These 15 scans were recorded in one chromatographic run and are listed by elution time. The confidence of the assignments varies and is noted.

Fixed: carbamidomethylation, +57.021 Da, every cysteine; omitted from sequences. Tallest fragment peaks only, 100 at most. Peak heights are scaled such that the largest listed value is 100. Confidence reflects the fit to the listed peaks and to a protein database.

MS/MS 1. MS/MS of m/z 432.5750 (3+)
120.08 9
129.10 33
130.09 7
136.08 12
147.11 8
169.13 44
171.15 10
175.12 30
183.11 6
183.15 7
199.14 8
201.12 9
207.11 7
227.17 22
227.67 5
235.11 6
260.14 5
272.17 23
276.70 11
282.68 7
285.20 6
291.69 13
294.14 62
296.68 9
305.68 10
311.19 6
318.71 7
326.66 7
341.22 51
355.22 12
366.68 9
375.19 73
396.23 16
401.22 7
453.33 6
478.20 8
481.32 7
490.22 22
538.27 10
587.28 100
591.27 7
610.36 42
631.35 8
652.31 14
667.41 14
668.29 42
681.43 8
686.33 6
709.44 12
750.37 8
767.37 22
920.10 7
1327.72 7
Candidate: RKPVEVADPER
Match probability: 0.75
Other possibilities: something unlisted - 0.25
Peak labels: y1 at 175.12, b2 at 285.20, y5^2+ at 294.14, b5-18^2+ at 296.68, b5^2+ at 305.68, b6^2+ at 355.22, y3 at 401.22, a4 at 453.33, b4 at 481.32, y5 at 587.28, b5 at 610.36, y6 at 686.33, b6 at 709.44

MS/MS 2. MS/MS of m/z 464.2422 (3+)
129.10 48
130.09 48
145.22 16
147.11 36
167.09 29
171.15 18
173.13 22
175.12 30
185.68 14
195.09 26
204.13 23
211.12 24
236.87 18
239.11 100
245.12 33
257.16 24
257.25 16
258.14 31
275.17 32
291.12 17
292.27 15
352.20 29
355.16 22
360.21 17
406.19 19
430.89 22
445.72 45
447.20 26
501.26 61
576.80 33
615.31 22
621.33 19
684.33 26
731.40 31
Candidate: THLSLSHNPEQK
Match probability: 0.85
Other possibilities: something unlisted - 0.15
Precursor mass error: +3.4 ppm
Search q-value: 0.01
Residues the ladder does not order: T1-H2, S4-H7, P9-E10
Peak labels: y1-18 at 129.10, y1-17 at 130.09, y1 at 147.11, a2 at 211.12, b2 at 239.11, y2-18 at 257.16, y2-17 at 258.14, y2 at 275.17, b3 at 352.20, internal-PEQ at 355.16, b8^2+ at 445.72, y4 at 501.26, y10^2+ at 576.80, y5 at 615.31, b6-18 at 621.33

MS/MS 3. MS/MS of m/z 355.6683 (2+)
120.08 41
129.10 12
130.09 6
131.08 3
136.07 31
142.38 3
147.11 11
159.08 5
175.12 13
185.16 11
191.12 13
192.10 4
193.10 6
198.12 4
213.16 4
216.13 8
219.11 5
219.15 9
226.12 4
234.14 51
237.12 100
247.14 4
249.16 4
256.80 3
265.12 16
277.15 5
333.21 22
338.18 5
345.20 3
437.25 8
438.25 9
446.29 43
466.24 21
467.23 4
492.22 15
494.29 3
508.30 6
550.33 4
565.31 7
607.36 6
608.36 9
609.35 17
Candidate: unknown

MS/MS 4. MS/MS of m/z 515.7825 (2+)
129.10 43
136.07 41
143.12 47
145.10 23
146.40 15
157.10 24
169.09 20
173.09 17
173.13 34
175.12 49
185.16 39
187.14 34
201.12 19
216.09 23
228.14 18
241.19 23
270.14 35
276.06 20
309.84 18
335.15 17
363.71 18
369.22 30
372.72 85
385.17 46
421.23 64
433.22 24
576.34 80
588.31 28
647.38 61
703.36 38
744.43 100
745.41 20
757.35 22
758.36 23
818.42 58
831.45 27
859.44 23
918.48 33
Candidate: unassigned

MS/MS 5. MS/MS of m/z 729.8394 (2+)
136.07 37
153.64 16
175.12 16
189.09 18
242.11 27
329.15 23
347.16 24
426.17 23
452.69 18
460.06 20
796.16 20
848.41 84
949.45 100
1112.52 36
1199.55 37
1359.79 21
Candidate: none found

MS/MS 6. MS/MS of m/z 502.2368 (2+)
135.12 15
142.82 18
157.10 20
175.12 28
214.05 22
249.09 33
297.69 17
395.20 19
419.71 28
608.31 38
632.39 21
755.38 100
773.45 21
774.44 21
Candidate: TM[Oxidation]FNVGYR
Match probability: 0.85
Other possibilities: something unlisted - 0.15
Precursor mass error: -0.3 ppm
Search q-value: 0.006
Residues the ladder does not order: T1-M2, N4-V5, G6-Y7
Peak labels: internal-VG at 157.10, y1 at 175.12, b2 at 249.09, y3 at 395.20, y5 at 608.31, y6 at 755.38

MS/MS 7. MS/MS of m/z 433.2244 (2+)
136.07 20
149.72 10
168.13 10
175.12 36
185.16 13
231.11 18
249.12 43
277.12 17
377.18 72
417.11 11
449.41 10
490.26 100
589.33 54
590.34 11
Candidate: EFVISDR
Match probability: 0.70
Other possibilities: something unlisted - 0.30
Peak labels: y1 at 175.12, a2 at 249.12, b2 at 277.12, y3 at 377.18, y4 at 490.26, y5 at 589.33

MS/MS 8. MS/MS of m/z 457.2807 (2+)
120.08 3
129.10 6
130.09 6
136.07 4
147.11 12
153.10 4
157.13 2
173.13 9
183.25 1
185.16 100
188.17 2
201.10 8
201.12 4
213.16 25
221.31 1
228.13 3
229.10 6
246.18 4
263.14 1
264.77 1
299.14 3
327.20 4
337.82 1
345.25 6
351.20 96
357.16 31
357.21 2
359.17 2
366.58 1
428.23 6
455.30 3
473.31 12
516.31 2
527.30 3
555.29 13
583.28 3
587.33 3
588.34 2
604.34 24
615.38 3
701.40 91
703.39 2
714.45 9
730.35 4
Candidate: not identified

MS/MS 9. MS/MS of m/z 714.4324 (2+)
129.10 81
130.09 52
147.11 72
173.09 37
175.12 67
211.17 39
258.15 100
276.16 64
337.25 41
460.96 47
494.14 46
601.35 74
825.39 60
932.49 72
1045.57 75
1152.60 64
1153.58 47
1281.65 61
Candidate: no confident match

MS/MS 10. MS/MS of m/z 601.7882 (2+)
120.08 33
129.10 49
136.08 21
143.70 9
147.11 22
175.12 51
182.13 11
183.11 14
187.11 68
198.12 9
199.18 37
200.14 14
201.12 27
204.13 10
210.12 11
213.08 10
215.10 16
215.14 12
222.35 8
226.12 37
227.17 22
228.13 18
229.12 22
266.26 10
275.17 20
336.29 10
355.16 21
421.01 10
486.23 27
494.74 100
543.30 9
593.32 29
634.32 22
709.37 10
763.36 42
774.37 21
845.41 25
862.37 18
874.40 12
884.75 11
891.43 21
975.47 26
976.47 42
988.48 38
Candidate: DVPQELMDAGK
Match probability: 0.95
Precursor mass error: -2.5 ppm
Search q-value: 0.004
Residues the ladder does not order: D1-V2, L6-D8
Peak labels: y1-18 at 129.10, y1 at 147.11, a2 at 187.11, y2 at 204.13, b2 at 215.10, y3 at 275.17, internal-PQE at 355.16, y9-17^2+ at 486.23, y9^2+ at 494.74, y6 at 634.32, y7 at 763.36, y8-17 at 874.40, y8 at 891.43, y9 at 988.48

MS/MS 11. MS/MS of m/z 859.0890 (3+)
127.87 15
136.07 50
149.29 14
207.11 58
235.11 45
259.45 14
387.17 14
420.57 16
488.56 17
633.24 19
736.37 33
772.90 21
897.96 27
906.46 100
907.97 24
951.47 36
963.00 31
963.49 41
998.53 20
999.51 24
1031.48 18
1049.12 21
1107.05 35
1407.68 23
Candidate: AYEDTALPIGHNQTISQPYMVAR
Match probability: 0.90
Precursor mass error: -3.3 ppm
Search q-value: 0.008
Residues the ladder does not order: A1-Y2, E3-A6, P8-I15, S16-Q17, P18-R23
Peak labels: immonium Y at 136.07, a2 at 207.11, b2 at 235.11, y6 at 736.37, y16^2+ at 906.46, y8 at 951.47, y17^2+ at 963.00, y17^2+ 13C at 963.49

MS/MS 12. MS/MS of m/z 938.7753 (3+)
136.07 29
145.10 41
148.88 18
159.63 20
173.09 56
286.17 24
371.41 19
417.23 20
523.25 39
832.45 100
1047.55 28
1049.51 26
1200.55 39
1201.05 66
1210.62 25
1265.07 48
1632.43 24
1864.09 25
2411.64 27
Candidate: no reliable match

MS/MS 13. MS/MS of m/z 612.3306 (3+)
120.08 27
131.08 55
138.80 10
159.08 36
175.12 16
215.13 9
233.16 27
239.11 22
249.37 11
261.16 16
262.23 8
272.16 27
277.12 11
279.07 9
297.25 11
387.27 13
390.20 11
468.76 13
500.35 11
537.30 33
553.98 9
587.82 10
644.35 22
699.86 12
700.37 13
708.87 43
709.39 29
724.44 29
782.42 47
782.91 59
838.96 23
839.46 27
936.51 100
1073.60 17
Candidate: no confident match

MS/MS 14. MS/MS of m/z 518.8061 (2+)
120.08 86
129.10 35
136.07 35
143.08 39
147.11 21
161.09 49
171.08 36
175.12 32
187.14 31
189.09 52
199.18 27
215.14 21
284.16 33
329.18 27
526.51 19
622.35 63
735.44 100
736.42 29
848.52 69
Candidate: unidentified

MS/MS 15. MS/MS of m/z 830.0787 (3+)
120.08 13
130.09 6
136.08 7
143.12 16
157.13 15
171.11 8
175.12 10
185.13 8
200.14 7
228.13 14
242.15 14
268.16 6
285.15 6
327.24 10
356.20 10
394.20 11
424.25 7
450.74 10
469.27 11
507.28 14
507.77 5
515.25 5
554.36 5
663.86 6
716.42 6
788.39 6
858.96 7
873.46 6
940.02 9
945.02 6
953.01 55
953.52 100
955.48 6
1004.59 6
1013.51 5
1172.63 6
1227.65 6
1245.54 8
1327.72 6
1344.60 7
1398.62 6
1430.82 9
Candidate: no confident match

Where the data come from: Enzyme used for proteolysis: trypsin. For these measurements the instrument was Orbitrap Exploris 480 and fragmentation was done by HCD.